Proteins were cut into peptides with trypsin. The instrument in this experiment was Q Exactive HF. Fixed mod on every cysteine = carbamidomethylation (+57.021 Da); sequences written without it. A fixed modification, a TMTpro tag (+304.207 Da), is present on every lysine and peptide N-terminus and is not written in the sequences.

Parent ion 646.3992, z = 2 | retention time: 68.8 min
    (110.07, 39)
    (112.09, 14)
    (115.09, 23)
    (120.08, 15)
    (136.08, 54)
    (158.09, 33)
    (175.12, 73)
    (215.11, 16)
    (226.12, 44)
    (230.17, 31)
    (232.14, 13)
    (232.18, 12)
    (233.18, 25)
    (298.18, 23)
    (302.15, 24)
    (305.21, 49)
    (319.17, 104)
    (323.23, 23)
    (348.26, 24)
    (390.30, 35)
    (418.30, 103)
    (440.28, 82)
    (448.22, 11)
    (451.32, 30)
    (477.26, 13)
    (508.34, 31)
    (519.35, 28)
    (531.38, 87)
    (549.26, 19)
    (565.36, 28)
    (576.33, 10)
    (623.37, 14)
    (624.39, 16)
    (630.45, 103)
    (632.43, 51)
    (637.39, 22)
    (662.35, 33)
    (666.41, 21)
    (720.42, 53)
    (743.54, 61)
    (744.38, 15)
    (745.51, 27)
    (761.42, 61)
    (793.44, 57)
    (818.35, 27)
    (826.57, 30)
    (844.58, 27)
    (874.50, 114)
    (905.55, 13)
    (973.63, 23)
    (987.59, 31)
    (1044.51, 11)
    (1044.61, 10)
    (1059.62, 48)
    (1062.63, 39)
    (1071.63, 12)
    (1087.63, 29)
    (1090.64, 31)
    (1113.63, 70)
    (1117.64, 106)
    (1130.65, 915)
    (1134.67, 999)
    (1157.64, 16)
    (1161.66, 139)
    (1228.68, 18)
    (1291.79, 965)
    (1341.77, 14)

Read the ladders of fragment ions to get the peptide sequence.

The precursor is at m/z 646.3992, its charge is 2+, and its neutral mass is 1290.784 Da.

y series (read from the C-terminus; start 19.018, water plus a proton):
y1 175.12: +156.10 = R
y2 232.14: +57.02 = G
y3 319.17: +87.03 = S
y4 448.22: +129.05 = E
y5 549.26: +101.04 = T
y6 662.35: +113.09 = L/I
y7 761.42: +99.07 = V
y8 874.50: +113.08 = L/I
Delta (MH+ - last y): 417.29 = L/I with the terminal +304.21

b ladder, starting at 1.007 for a proton, read from the N-terminus:
b1 418.30: +417.29 = L/I with the terminal +304.21
b2 531.38: +113.08 = L/I
b3 630.45: +99.07 = V
b4 743.54: +113.09 = L/I
b5 844.58: +101.04 = T
b6 973.63: +129.05 = E
Remaining mass between the last b ion and MH+ - H2O: 300.15 = residues left unassigned

Peptide matched to the spectrum: LIVLTESGR, computed mass 1290.783 Da. The masses do not tell L from I, so that choice is not read from the ladders.

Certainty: 99%
Fragment ions: immonium R-NH3 112.09, y1-NH3 158.09, y1 175.12, y2-NH3 215.11, y2 232.14, y3-NH3 302.15, intact tag 305.21, y3 319.17, a1 390.30, b1 418.30, y4 448.22, b2 531.38, y5 549.26, b3 630.45, p-H2O^2 637.39, y6 662.35, b4 743.54, y7-NH3 744.38, y7 761.42, b5-H2O 826.57, b5 844.58, y8 874.50, b6 973.63, p 1291.79